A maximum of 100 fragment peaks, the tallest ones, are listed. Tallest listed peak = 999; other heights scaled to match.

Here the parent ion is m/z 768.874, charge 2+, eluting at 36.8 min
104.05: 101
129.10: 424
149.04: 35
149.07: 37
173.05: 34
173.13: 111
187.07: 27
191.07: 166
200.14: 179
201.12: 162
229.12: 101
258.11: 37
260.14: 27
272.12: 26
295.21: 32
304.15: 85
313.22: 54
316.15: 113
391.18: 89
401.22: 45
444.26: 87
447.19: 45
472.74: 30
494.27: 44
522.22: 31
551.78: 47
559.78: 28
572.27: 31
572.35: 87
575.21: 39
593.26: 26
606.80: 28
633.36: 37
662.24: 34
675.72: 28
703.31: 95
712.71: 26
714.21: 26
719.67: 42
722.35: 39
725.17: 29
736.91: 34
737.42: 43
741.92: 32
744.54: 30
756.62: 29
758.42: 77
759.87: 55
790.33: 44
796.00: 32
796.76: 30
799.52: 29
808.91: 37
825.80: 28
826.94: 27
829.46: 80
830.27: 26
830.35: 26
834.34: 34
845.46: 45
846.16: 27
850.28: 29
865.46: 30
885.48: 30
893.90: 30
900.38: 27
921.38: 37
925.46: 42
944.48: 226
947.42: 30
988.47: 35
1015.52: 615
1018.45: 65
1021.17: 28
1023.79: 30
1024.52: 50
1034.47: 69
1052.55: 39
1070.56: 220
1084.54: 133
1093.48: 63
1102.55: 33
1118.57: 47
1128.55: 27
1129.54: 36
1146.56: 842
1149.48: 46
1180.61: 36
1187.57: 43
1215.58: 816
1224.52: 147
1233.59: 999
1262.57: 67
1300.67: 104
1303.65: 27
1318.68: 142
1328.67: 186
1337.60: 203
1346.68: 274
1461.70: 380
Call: AKIMKGEADAMSLDG
Est. probability: 0.99
Modified residues: none; Explained intensity: 70%; Cleavages seen: 12 of 14; Neutral mass: 1535.733 Da
Annotated peaks: 191.07 y2 | 304.15 y3 | 391.18 y4 | 522.22 y5 | 593.26 y6 | 1093.48 y11 | 1224.52 y12 | 1337.60 y13 | 200.14 b2 | 313.22 b3 | 444.26 b4 | 572.35 b5 | 758.42 b7 | 829.46 b8 | 944.48 b9 | 472.74 b9(2+) | 1015.52 b10 | 1146.56 b11 | 1233.59 b12 | 1346.68 b13 | 1461.70 b14 | 173.05 y2-H2O | 295.21 b3-H2O | 1128.55 b11-H2O | 1129.54 b11-NH3 | 1215.58 b12-H2O | 1328.67 b13-H2O | 722.35 b14-H2O(2+) | 1118.57 a11 | 1318.68 a13 | 759.87 parent-H2O(2+) | 173.13 internal SL-CO | 187.07 internal GE | 201.12 internal SL | 229.12 internal LD | 258.11 internal GEA | 260.14 internal MK | 316.15 internal SLD | 447.19 internal MSLD | 104.05 immonium M

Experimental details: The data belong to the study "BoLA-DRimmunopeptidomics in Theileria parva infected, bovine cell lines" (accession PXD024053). Derived from Bos taurus. Cell lysis, BoLA-I depletion then BoLA-DR immunoaffinity capture (ILA-21), acid elution, RP-HPLC fractionation with odd/even pooling; nanoLC-MS/MS on PepMap C18, HCD top20 on Orbitrap Fusion Lumos or Q Exactive HF-X. The peptides under study were measured in the absence of a protease digestion step.